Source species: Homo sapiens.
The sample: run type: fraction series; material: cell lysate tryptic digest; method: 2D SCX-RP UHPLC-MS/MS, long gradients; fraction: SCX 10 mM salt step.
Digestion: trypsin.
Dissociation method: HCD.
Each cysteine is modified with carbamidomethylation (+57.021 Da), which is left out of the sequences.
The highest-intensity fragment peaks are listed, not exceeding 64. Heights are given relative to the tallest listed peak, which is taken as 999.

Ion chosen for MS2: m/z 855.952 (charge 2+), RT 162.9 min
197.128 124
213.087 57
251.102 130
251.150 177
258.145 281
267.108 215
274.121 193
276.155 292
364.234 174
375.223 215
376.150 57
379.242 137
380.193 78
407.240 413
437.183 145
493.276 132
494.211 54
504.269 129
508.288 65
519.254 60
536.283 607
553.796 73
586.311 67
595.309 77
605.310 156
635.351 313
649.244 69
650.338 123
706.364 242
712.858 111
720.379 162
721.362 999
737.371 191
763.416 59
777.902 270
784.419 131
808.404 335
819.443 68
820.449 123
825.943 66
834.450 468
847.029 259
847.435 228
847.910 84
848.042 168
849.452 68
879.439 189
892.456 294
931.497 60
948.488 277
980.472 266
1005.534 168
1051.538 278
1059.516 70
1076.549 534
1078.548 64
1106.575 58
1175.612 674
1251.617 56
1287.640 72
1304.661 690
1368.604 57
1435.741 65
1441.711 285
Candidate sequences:
  (+43.01)-LLHEVQELTTEVEK (prob. 99%)
PTMs: carbamylation on the N-terminus
Elemental formula: C74H123N19O27
Matched intensity: 66%
Bond coverage: 12 of 13
Source protein: Dynactin subunit 2 (DCTN2, Q13561)
Precursor neutral mass: 1709.889 Da
Order not fixed by the main ion series: E13-K14
Fragment ions: 276.16 [y2]; 375.22 [y3]; 504.27 [y4]; 605.31 [y5]; 706.36 [y6]; 819.44 [y7]; 948.49 [y8]; 1076.55 [y9]; 1175.61 [y10]; 1304.66 [y11]; 1441.71 [y12]; 721.36 [y12^2]; 777.90 [y13^2]; 407.24 [b3]; 536.28 [b4]; 635.35 [b5]; 763.42 [b6]; 892.46 [b7]; 1005.53 [b8]; 1106.58 [b9]; 553.80 [b9^2]; 1435.74 [b12]; 258.15 [y2-H2O]; 1059.52 [y9-NH3]; 1287.64 [y11-NH3]; 712.86 [y12-NH3^2]; 595.31 [b10-H2O^2]; 379.24 [a3]; 508.29 [a4]; 847.44 [parent-NH3^2]; 251.15 [internal-LH]; 267.11 [internal-HE]; 380.19 [internal-LHE]